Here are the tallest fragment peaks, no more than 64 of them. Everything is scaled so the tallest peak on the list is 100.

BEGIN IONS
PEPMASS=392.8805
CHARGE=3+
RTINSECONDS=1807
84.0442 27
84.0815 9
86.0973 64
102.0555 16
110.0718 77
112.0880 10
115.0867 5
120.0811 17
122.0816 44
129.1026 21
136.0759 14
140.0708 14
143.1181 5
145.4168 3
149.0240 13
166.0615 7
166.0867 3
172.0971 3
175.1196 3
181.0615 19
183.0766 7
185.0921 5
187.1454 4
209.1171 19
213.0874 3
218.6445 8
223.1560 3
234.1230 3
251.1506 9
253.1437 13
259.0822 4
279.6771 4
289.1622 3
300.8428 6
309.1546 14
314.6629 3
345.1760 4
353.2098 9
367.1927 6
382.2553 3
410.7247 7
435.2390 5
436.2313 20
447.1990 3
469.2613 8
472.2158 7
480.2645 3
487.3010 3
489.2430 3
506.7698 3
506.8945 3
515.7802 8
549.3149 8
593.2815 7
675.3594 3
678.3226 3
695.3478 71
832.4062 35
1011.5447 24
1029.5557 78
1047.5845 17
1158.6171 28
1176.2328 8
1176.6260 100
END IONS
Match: EARDRINRF (0.99)
PTMs: none; Chemical formula: C49H81N19O15; Monoisotopic mass: 1175.6160 Da; Precursor mass error: +3.2 ppm; Bond coverage: 6 of 8; Protein match: Bromodomain-containing protein 9 (BRD9, Q9H8M2); Species: Homo sapiens
Peak annotations: 84.0442 Imm-E-H2O | 86.0973 Imm-L/I | 102.0555 a1 | 112.0880 Imm-R-NH3 | 120.0811 Imm-F | 166.0867 y1 | 183.0766 b2-H2O | 314.6629 b5++ | 353.2098 y5++ | 410.7247 y6++ | 436.2313 y3 | 472.2158 b4 | 480.2645 y7-NH3++ | 515.7802 y8-NH3++ | 549.3149 y4 | 1011.5447 b8 | 1047.5845 y8 | 1176.6260 precursor

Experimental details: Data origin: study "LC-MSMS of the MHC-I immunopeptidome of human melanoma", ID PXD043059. Sample origin: Homo sapiens. Undigested sample; no protease applied. Spectrometer: orbitrap.